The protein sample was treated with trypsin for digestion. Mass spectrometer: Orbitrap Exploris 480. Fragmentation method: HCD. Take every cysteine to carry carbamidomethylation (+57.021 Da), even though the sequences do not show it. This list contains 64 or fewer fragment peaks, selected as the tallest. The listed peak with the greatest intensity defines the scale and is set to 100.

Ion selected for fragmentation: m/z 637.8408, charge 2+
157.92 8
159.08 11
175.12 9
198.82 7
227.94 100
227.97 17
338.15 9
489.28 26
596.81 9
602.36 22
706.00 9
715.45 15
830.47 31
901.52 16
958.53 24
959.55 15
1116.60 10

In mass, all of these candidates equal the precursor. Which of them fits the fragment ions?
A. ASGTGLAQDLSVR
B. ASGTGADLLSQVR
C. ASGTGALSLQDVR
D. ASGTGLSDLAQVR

The answer is ASGTGADLLSQVR, option B. b and y ions with a match: 5 for A, 9 for B, 6 for C and 5 for D.

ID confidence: near certain
Matched peaks: 159.08: b2, 175.12: y1, 489.28: y4, 602.36: y5, 715.45: y6, 830.47: y7, 901.52: y8, 958.53: y9, 1116.60: y11